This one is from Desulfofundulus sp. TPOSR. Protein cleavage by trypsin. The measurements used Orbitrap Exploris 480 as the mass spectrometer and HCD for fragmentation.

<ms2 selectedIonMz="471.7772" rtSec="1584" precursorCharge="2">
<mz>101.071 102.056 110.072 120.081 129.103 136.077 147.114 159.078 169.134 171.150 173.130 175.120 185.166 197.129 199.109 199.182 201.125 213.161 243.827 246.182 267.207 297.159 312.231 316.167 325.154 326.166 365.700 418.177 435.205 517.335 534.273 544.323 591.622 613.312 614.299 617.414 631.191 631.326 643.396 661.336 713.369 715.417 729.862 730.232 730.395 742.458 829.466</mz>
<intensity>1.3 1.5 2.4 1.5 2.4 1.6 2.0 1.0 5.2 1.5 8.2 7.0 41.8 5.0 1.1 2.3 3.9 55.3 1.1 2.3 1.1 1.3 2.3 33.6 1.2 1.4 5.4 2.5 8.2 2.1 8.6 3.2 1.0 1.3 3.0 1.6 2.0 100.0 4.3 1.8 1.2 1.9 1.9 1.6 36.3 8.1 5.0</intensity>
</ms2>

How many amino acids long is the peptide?
Its length is 8 residues.

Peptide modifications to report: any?
No.

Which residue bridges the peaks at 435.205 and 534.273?
Gap of 99.068 observed, consistent with residue mass 99.068 for valine (V).

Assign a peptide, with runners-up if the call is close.
LVVPVMER (99%)

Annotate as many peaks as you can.
102.056 = E immonium; 169.134 = int. VP-CO; 175.120 = y1; 185.166 = a2; 197.129 = int. VP; 213.161 = b2; 312.231 = b3; 316.167 = y5^2+; 365.700 = y6^2+; 418.177 = y3-NH3; 435.205 = y3; 534.273 = y4; 613.312 = y5-H2O; 614.299 = y5-NH3; 631.326 = y5; 713.369 = y6-NH3; 730.395 = y6; 829.466 = y7